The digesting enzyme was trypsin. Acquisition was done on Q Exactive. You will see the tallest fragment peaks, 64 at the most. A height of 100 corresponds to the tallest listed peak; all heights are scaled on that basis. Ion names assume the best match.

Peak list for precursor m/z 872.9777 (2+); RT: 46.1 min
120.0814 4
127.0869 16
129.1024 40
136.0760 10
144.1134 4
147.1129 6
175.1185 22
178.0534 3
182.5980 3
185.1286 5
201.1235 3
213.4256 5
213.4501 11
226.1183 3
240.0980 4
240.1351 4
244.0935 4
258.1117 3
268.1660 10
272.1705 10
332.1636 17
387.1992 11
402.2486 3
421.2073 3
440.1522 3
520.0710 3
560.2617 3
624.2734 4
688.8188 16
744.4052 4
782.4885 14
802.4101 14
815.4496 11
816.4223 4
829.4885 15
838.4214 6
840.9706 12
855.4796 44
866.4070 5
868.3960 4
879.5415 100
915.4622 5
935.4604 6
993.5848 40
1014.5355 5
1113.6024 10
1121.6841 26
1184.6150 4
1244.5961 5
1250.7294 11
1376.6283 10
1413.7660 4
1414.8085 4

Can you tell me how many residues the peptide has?
It has 15 residues.

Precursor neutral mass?
1743.941 Da, obtained as 2 × (m/z − 1.00728).

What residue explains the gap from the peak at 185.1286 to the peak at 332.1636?
A gap of 147.0350 fits methionine (M) with oxidation, residue mass 147.0354.

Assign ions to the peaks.
ion	m/z
y1	175.1185
y3	402.2486
y7	782.4885
y8	879.5415
y9	993.5848
y10	1121.6841
y11	1250.7294
y12	1413.7660
b2	185.1286
b3	332.1636
b5	624.2734
b7	866.4070
b3-64	268.1660
b7-64	802.4101
precursor-64(2+)	840.9706
internal YEK	421.2073
internal M[Oxidation]YE	440.1522
immonium Y	136.0760

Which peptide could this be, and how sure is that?
ALM[Oxidation]YEKNPPLAVVQR
Probability correct: 99%
Competing matches: nothing close

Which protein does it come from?
Ras GTPase-activating-like protein IQGAP1 (DPMN_106592, A0A9D4K591), residues 979 to 993.